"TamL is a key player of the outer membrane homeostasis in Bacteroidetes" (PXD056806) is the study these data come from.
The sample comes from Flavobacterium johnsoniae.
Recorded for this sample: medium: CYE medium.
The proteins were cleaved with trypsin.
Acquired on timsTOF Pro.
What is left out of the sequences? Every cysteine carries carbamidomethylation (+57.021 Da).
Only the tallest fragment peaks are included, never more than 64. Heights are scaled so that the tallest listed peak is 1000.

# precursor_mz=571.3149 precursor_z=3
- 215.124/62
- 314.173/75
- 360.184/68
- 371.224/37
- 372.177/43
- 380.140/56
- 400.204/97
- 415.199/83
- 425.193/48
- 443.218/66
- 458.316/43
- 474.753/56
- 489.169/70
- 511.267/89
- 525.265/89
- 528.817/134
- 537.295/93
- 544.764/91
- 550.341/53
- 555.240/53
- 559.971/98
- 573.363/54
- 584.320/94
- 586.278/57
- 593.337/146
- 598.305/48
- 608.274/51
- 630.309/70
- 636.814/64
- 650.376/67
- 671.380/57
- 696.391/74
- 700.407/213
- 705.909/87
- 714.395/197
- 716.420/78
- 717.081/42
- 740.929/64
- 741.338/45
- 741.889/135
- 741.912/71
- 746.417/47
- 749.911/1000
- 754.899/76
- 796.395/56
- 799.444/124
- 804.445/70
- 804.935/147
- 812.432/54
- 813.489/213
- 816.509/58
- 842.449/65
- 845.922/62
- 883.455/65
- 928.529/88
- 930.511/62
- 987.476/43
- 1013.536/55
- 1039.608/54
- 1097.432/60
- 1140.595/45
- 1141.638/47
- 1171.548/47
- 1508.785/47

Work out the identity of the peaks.
458.316 is y4, 700.407 is y6, 813.489 is y7, 928.529 is y8, 528.817 is y9++, 593.337 is y10++, 714.395 is y12++, 749.911 is y13++, 799.444 is y14++, 1140.595 is b10, 1039.608 is y9-NH3, 584.320 is y10-H2O++, 314.173 is internal AEL, 372.177 is internal ELE, 443.218 is internal AELE

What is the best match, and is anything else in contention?
NVAELEKDLQNLLGR [high, 99%]

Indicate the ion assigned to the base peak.
Ion: y13++. m/z: 749.911. Corresponds to the last 13 residues (AELEKDLQNLLGR), charge 2+.